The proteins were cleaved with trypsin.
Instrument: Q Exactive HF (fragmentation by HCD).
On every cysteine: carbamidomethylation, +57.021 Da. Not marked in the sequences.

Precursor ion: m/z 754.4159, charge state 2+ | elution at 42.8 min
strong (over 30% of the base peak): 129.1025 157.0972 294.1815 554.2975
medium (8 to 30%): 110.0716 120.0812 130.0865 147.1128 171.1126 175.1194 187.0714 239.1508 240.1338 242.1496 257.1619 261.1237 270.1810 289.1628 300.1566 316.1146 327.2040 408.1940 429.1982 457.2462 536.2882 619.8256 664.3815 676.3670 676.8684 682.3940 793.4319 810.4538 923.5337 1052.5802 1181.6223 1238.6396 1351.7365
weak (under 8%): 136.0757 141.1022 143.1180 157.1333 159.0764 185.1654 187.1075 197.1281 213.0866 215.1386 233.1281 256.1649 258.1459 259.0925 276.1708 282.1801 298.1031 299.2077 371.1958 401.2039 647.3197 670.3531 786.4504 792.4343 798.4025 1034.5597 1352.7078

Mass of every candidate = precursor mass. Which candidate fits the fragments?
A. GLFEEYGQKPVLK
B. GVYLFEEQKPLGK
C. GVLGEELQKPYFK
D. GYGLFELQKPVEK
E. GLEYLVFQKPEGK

C

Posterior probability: 0.99
Assignments: 120.08 is F immonium, 129.10 is a2, 130.09 is y1-NH3, 136.08 is Y immonium, 143.12 is int. LG-CO, 147.11 is y1, 157.10 is b2, 159.08 is int. GE-CO, 171.11 is int. LG, 187.07 is int. GE, 233.13 is int. PY-CO, 242.15 is int. LQ, 257.16 is int. QK, 259.09 is int. EE, 261.12 is int. PY, 270.18 is b3, 276.17 is y2-H2O, 294.18 is y2, 298.10 is int. GEE-H2O, 299.21 is a4, 300.16 is int. LGE, 316.11 is int. GEE, 327.20 is b4, 371.20 is int. ELQ, 408.19 is int. PYF, 429.20 is int. LGEE, 457.25 is y3, 536.29 is y4-H2O, 554.30 is y4, 619.83 is y10++, 676.37 is y11++, 676.87 is y11++ isotope, 682.39 is y5, 793.43 is y6-NH3, 810.45 is y6, 923.53 is y7, 1034.56 is b10-NH3, 1052.58 is y8, 1181.62 is y9, 1238.64 is y10, 1351.74 is y11